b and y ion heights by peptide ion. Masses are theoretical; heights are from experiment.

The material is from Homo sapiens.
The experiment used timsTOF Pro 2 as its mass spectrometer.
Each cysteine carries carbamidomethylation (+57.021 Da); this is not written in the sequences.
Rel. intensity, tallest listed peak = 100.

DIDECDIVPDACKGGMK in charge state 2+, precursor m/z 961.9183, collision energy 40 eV
473.188 : 100 (b4)
633.218 : 48 (b5)
680.322 : 48 (y6)
748.245 : 32 (b6)
960.398 : 56 (b8)
963.439 : 35 (y9)
1062.507 : 31 (y10)
1290.618 : 34 (y12)

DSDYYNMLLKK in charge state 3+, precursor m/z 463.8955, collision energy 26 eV
275.208 : 100 (y2)
388.292 : 72 (y3)
501.376 : 100 (y4)
536.797 : 93 (y8^2+)
632.416 : 60 (y5)
746.459 : 65 (y6)
909.523 : 49 (y7)

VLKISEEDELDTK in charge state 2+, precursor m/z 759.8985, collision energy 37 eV
341.255 : 12 (b3)
363.187 : 100 (y3)
454.339 : 47 (b4)
476.271 : 47 (y4)
541.371 : 28 (b5)
605.314 : 27 (y5)
670.413 : 41 (b6)
849.384 : 46 (y7)
914.483 : 10 (b8)
978.426 : 34 (y8)
1043.526 : 25 (b9)
1065.458 : 23 (y9)
1156.610 : 25 (b10)
1178.542 : 61 (y10)
1271.637 : 15 (b11)
1306.637 : 24 (y11)
1372.684 : 44 (b12)

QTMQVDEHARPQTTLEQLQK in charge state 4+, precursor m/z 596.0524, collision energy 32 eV
379.724 : 100 (y6^2+)
516.314 : 43 (y4)
593.327 : 58 (y10^2+)
645.357 : 74 (y5)
706.896 : 64 (y12^2+)
775.426 : 58 (y13^2+)
933.444 : 11 (b16^2+)
946.995 : 39 (y16^2+)

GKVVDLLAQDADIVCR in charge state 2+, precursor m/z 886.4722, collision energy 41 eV
384.261 : 13 (b4)
434.218 : 51 (y3)
499.287 : 35 (b5)
547.302 : 68 (y4)
612.372 : 57 (b6)
662.329 : 27 (y5)
725.456 : 100 (b7)
733.366 : 35 (y6)
796.493 : 31 (b8)
848.393 : 15 (y7)
976.452 : 28 (y8)
1047.489 : 39 (y9)
1160.573 : 13 (y10)
1273.657 : 65 (y11)
1338.726 : 15 (b13)
1388.684 : 61 (y12)
1437.795 : 39 (b14)
1487.752 : 29 (y13)

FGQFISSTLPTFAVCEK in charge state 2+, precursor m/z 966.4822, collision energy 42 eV
333.156 : 38 (b3)
436.186 : 19 (y3)
480.224 : 84 (b4)
535.254 : 73 (y4)
593.308 : 16 (b5)
753.360 : 51 (y6)
951.460 : 60 (y8)
981.504 : 100 (b9)
1064.545 : 83 (y9)
1252.624 : 17 (y11)
1339.656 : 21 (y12)
1452.740 : 49 (y13)
1496.778 : 17 (b14)

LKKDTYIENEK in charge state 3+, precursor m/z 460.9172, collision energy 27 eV
370.281 : 86 (b3)
390.198 : 65 (y3)
519.241 : 100 (y4)
570.283 : 15 (y9^2+)
586.356 : 63 (b5)
632.325 : 42 (y5)
634.330 : 34 (y10^2+)
749.419 : 34 (b6)
795.388 : 49 (y6)

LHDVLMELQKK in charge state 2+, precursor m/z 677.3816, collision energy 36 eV
251.150 : 78 (b2)
275.208 : 33 (y2)
366.177 : 100 (b3)
403.266 : 33 (y3)
465.246 : 51 (b4)
516.350 : 74 (y4)
578.330 : 61 (b5)
645.393 : 45 (y5)
709.370 : 69 (b6)
776.433 : 14 (y6)
838.413 : 60 (b7)
889.518 : 28 (y7)
951.497 : 26 (b8)
988.586 : 64 (y8)
1079.555 : 14 (b9)
1103.613 : 62 (y9)
1240.672 : 35 (y10)